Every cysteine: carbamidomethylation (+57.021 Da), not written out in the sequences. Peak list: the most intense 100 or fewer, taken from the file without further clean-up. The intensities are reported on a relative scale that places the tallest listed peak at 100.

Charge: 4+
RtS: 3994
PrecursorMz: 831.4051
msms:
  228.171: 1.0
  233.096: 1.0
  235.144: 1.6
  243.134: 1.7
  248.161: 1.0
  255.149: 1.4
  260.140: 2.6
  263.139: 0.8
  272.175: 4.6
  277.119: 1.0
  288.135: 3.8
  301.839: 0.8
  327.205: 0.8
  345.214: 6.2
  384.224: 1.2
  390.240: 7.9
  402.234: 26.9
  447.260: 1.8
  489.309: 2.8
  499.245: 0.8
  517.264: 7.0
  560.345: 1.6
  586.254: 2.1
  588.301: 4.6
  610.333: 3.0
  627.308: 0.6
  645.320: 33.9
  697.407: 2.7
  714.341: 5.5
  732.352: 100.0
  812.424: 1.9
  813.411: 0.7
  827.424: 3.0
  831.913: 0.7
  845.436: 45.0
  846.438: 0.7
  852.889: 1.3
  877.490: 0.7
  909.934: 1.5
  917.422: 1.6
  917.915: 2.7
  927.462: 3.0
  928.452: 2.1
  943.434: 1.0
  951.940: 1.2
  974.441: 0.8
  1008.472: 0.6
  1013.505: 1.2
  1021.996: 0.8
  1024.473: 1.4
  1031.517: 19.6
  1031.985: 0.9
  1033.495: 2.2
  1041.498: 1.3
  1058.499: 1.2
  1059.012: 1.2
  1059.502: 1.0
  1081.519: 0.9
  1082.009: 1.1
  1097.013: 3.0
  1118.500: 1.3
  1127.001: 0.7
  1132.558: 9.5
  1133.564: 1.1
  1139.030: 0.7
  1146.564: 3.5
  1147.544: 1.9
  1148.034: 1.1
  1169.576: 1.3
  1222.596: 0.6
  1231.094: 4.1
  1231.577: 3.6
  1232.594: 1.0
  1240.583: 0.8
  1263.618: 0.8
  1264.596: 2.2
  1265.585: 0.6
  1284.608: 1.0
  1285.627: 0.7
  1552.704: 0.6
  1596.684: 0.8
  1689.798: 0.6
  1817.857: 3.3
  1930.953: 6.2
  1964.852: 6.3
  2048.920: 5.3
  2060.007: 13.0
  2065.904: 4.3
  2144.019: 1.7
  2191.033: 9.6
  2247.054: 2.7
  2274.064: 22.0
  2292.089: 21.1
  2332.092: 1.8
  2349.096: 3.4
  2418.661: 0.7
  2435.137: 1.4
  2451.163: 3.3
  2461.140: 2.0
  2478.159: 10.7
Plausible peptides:
1. IIYVAHDDNKDKEFELEMTWISGADGPTK: almost certain, 99%
Mods: none
Formula: C148H224N36O49S
Error: +1.5 ppm
Share of listed intensity explained: 82%
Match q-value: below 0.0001
Species: Sordaria macrospora
Measured neutral mass: 3321.591 Da
Order not fixed by the main ion series: I1-Y3, K12-E15, T28-K29
Marked peaks: 233.096 [int(MT)], 235.144 [int(YV-CO)], 243.134 [int(EL)], 248.161 [y2], 260.140 [int(TW-CO)], 263.139 [int(YV)], 277.119 [int(EF)], 288.135 [int(TW)], 327.205 [y3-H2O], 345.214 [y3], 384.224 [y4-H2O], 390.240 [b3], 402.234 [y4], 447.260 [int(IYVA)], 489.309 [b4], 499.245 [y5-H2O], 517.264 [y5], 560.345 [b5], 588.301 [y6], 627.308 [y7-H2O], 645.320 [y7], 697.407 [b6], 714.341 [y8-H2O], 732.352 [y8], 812.424 [b7], 827.424 [y9-H2O], 845.436 [y9], 846.438 [y9 iso1], 927.462 [b8], 1013.505 [y10-H2O], 1021.996 [b17-NH3^2+], 1024.473 [b9-NH3], 1031.517 [y10], 1041.498 [b9], 1132.558 [y11], 1133.564 [y11 iso1], 1146.564 [b19^2+], 1169.576 [b10], 1231.094 [b20-NH3^2+], 1263.618 [y12], 1284.608 [b11], 1817.857 [b15], 1930.953 [b16], 2060.007 [b17], 2191.033 [b18], 2274.064 [b19-H2O], 2292.089 [b19], 2461.140 [b20-NH3], 2478.159 [b20]

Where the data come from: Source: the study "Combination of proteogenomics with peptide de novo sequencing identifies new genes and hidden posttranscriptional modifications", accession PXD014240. Derived from Sordaria macrospora. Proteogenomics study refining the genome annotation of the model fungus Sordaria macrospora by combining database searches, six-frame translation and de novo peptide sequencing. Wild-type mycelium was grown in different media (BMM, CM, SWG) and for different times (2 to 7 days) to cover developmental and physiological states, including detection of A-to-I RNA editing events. Sample conditions: strain: R19027 (wild type); genotype: wild type; genome: PRJNA391581; material: mycelium; time: 7 days; medium: BMM liquid medium; method: trypsin digestion, pH 8. Digestion enzyme: trypsin.